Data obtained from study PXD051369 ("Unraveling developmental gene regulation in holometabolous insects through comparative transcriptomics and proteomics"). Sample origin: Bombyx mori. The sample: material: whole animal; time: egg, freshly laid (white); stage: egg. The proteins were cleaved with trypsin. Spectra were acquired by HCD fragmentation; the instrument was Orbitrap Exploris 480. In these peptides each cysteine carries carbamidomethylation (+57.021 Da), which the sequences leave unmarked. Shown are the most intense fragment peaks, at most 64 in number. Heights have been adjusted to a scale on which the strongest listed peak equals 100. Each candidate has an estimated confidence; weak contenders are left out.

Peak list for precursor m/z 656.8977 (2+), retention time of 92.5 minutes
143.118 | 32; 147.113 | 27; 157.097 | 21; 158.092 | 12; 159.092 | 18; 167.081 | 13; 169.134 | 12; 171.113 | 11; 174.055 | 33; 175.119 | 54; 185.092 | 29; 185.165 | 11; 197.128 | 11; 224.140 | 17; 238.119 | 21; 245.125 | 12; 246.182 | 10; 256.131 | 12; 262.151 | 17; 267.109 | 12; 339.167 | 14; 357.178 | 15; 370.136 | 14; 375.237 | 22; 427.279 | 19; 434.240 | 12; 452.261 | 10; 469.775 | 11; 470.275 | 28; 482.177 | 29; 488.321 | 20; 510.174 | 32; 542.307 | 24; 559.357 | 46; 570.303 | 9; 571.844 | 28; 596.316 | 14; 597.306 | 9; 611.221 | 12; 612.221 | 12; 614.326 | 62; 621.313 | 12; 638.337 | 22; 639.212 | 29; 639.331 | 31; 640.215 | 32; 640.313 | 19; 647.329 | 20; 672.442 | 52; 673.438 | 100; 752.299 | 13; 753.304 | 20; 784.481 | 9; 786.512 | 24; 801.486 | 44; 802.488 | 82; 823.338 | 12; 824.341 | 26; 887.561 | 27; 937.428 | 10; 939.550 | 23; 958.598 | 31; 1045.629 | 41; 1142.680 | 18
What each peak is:
y1+ +K 147.113
y2+ +V 246.182
y8+ 786.512
y9+ +T 887.561
y10+ +A 958.598
y11+ +S 1045.629
y12+ +P 1142.680
y12++ 571.844
b2+ +AV 171.113
a2+ 143.118
Rank 1: AVPSATLGSLGLVK 99%
Modified residues: none; Monoisotopic mass: 1311.7762 Da; Error: +3.5 ppm; Cleavages seen: 7 of 13; Order not shown by the fragments: A1-V2, L7-L12